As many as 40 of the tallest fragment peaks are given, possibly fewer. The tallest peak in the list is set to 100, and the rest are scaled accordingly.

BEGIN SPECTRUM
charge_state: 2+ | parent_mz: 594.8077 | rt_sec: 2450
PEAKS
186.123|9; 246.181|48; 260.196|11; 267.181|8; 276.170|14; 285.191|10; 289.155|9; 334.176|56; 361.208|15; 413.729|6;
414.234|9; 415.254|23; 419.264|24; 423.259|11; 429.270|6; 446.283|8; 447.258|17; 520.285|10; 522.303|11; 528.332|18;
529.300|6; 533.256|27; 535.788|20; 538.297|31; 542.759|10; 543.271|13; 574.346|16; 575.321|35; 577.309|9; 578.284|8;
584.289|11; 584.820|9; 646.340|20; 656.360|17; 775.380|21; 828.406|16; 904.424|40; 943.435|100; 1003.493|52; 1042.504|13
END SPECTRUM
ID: GKVEEIGDDVK, very high, 99%
Modifications: none | Formula: C50H85N13O20 | Theoretical neutral mass: 1187.6034 Da | Error: -2.1 ppm | Explained intensity: 52% | Cleavages seen: 8 of 10 | Neutral mass: 1187.601 Da | Stretches of unproven order: G1-K2, G7-D8
Marked peaks:
| m/z | ion |
|---|---|
| 246.181 | y2 +VK |
| 361.208 | y3 +D |
| 533.256 | y5 +GD |
| 646.340 | y6 +I |
| 775.380 | y7 +E |
| 904.424 | y8 +E |
| 1003.493 | y9 +V |
| 186.123 | b2 +GK |
| 285.191 | b3 +V |
| 414.234 | b4 +E |
| 543.271 | b5 +E |
| 656.360 | b6 +I |
| 828.406 | b8 +GD |
| 943.435 | b9 +D |
| 1042.504 | b10 +V |
| 267.181 | b3-H2O |

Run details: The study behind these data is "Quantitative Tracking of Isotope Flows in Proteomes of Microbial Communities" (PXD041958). Sample details: organism: acid mine drainage microbial community; material: biofilm; time: time point 0; setting: laboratory bioreactor, 40 °C, aerobic. Enzyme: trypsin. Run on LTQ Orbitrap Velos, fragmented with CID.